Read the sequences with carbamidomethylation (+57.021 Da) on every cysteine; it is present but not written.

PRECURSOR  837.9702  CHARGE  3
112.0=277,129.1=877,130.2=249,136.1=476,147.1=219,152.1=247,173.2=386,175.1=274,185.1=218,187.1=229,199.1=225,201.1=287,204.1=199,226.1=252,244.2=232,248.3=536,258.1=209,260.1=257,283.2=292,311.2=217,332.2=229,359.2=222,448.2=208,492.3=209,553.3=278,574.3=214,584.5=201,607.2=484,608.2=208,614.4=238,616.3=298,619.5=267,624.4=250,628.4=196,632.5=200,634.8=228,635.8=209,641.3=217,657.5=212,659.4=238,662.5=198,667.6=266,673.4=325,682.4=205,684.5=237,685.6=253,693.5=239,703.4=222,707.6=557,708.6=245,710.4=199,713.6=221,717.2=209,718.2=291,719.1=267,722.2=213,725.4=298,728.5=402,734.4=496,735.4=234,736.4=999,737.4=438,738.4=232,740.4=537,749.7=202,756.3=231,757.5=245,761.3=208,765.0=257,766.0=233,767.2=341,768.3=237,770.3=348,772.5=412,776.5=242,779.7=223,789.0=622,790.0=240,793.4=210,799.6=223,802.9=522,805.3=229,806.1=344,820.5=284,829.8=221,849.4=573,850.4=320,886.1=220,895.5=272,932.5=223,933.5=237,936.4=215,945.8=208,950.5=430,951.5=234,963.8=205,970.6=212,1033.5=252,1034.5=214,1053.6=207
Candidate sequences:
#1 SDGVKESS[+79.9663]ES[+79.9663]T[+79.9663]NTTIEDEDTK (0.20)
#2 SDGVKESS[+79.9663]ES[+79.9663]TNT[+79.9663]TIEDEDTK (0.15)
#3 SDGVKES[+79.9663]SES[+79.9663]T[+79.9663]NTTIEDEDTK (0.10)
#4 SDGVKES[+79.9663]SES[+79.9663]TNT[+79.9663]TIEDEDTK (0.10)
#5 something else (0.45)
The site of the modification is ambiguous.
Observed mass: 2510.889 Da
What each peak is, assuming the first:
248.3 → y2
492.3 → y4
607.2 → y5
736.4 → y6
849.4 → y7
950.5 → y8
757.5 → y12(2+)
260.1 → b3
359.2 → b4
244.2 → b5(2+)
616.3 → b6
703.4 → b7
129.1 → y1-18
932.5 → y8-18
1033.5 → y9-18
185.1 → b2-18
772.5 → b8-98
682.4 → b12-98(2+)
175.1 → a2
608.2 → y5 M+1
737.4 → y6 M+1
850.4 → y7 M+1
951.5 → y8 M+1

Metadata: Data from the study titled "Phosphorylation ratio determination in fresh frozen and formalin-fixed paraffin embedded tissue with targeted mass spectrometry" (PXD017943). In terms of species, the sample is from Homo sapiens. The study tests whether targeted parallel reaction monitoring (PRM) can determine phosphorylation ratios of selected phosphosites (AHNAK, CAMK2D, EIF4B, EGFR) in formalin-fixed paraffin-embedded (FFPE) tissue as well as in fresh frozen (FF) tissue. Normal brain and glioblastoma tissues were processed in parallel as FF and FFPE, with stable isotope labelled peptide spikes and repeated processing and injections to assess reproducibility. Conditions of this sample: material: fresh frozen brain tissue; clinical group: normal brain. Which instrument? Orbitrap Fusion Lumos. The fragment scans are low resolution (about ±0.5 m/z).